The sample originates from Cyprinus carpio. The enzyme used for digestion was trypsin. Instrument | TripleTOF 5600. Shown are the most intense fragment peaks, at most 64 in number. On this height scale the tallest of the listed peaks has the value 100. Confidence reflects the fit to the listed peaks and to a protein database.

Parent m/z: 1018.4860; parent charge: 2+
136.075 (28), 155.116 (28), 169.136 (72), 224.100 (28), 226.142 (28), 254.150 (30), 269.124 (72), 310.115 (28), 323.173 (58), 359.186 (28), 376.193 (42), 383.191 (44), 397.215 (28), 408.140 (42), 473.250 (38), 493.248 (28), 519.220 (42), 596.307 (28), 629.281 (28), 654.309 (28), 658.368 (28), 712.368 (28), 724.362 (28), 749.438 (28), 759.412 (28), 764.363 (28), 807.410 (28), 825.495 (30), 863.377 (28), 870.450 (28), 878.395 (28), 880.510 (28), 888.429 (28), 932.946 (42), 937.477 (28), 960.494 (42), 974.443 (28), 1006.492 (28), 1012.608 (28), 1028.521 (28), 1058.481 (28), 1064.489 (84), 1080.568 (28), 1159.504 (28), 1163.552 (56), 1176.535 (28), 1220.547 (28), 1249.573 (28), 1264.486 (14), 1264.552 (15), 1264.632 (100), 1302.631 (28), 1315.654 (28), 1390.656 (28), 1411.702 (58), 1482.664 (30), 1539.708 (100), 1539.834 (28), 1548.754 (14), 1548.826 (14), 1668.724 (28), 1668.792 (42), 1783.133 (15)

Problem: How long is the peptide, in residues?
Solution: 18 residues long.

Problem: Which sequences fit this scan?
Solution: NGPVEGAFTVYEDFLSYK [0.99]

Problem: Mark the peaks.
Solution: {"397.215": "y3", "1064.489": "y8", "1163.552": "y9", "1264.632": "y10", "1411.702": "y11", "1539.708": "y13", "1668.792": "y14", "932.946": "y16(2+)", "269.124": "b3", "254.150": "int(GPV)", "383.191": "int(GPVE)", "408.140": "int(YED)", "136.075": "imm Y"}

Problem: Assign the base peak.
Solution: Ion y10 is the peak at m/z 1264.632: the last 10 residues (TVYEDFLSYK), charge 1+.